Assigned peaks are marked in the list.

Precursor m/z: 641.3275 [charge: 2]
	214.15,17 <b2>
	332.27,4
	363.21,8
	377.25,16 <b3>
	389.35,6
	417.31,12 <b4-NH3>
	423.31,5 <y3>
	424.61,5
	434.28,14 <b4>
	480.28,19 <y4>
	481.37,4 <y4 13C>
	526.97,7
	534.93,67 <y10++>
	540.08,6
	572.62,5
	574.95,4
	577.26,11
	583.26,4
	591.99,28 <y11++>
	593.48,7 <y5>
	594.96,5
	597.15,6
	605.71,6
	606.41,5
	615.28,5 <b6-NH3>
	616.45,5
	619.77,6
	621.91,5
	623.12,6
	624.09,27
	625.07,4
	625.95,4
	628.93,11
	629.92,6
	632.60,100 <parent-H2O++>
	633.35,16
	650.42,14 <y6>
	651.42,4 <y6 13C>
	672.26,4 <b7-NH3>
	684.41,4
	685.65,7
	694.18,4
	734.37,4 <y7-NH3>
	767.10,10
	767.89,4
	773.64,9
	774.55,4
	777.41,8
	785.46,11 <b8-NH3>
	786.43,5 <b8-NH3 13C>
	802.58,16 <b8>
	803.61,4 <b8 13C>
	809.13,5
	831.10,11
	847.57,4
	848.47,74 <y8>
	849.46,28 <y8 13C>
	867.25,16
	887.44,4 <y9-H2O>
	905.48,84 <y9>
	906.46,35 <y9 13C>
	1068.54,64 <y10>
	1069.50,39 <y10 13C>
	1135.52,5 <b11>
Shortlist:
  VNYGPTGLGFEK (prob. 0.99)
Mods: none; Share of listed intensity explained: 73%; Cleavages seen: 9 of 11; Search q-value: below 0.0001; Organism: Magallana gigas; Order not fixed by the main ion series: P5-T6, F10-E11

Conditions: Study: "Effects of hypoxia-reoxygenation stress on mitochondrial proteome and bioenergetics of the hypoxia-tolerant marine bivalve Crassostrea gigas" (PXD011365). The origin of the sample is Magallana gigas. The sample: material: gill mitochondria; extract: phosphoprotein-enriched mitochondrial proteins. Proteolysis was carried out with trypsin. Fragments were measured at unit resolution, so match them within 0.5 m/z.